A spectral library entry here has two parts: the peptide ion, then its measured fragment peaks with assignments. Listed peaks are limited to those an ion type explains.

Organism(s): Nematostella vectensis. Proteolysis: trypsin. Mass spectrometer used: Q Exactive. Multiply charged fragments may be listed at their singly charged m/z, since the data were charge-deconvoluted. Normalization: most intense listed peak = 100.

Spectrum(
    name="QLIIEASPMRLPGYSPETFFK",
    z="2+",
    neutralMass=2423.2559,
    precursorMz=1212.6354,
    x=[214.155, 242.150, 294.181, 355.234, 441.249, 542.298, 737.417, 768.391, 855.425, 1172.562, 1252.709, 1285.642, 1569.840, 1628.871, 1639.861, 1656.871, 1669.836, 1756.871, 1827.905, 1882.965, 2070.033, 2424.259],
    ab=[2, 4, 3, 4, 2, 3, 1, 6, 3, 5, 5, 1, 3, 1, 1, 6, 5, 4, 3, 2, 3, 100],
    ann=["a2", "b2", "y2", "b3", "y3", "y4", "b7-H2O", "y6", "y7", "y10", "b11", "y11", "b14", "a15", "b15-NH3", "b15", "y14", "y15", "y16", "b17", "y18", "precursor"]
)
Confidence in the match: 0.99

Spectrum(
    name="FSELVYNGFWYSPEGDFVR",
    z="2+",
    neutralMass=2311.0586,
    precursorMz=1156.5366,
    x=[175.119, 185.165, 199.071, 207.113, 213.160, 217.081, 217.099, 235.107, 243.135, 312.155, 330.166, 346.140, 364.151, 421.256, 429.233, 437.184, 449.240, 459.223, 477.234, 548.309, 558.293, 576.303, 593.304, 739.363, 819.398, 893.399, 906.430, 1255.573, 1402.632, 1459.662, 1556.688, 1573.705, 1736.769, 1835.840, 1836.828],
    ab=[14, 3, 3, 4, 3, 4, 8, 9, 7, 5, 18, 25, 27, 21, 10, 4, 9, 5, 26, 7, 8, 9, 19, 3, 62, 2, 67, 68, 20, 60, 3, 59, 100, 9, 14],
    ann=["y1", "internal LV-CO", "internal SE-H2O", "a2", "internal LV", "internal SE", "b2-H2O", "b2", "internal EL", "internal SEL-H2O", "internal SEL", "b3-H2O", "b3", "y3", "internal SELV", "internal WYS", "a4", "b4-H2O", "b4", "a5", "b5-H2O", "b5", "y5", "b6", "y7", "b8-NH3", "y8", "y10", "y11", "y12", "y13-NH3", "y13", "y14", "y15", "y15 13C"]
)
Confidence in the match: 0.99